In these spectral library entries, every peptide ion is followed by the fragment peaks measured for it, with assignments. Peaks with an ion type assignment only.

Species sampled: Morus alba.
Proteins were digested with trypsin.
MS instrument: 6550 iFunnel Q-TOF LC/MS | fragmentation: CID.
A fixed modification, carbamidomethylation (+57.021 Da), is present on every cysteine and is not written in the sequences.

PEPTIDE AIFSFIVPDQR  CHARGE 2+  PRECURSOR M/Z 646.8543
70.066|70 immonium P,
72.080|154 immonium V,
86.097|294 immonium L/I,
120.080|563 immonium F,
157.133|594 a2,
175.120|113 y1,
185.128|417 b2,
235.107|195 int(FS),
303.173|271 y2,
332.195|116 b3,
401.215|199 b4-H2O,
419.227|131 b4,
498.227|83 y4-NH3,
515.255|999 y4,
548.283|177 b5-H2O,
554.789|63 y9(2+),
566.303|45 b5,
614.324|444 y5,
679.378|235 b6,
727.408|632 y6,
778.443|107 b7,
874.483|185 y7,
961.511|270 y8,
1108.572|119 y9,
1109.572|124 y9 isotope
Confidence in the match: 99%

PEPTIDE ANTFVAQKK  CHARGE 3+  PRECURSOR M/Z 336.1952
72.082|333 immonium V,
147.111|918 y1,
158.090|354 a2,
169.062|979 b2-NH3,
186.086|821 b2,
275.203|250 y2,
287.185|629 y5(2+),
330.185|628 prec-H2O(3+),
330.515|999 prec-NH3(3+),
360.717|526 y6(2+),
411.245|387 y7(2+),
459.261|232 y8-H2O(2+),
459.751|901 y8-NH3(2+),
468.272|739 y8(2+),
474.303|394 y4
Confidence in the match: 99%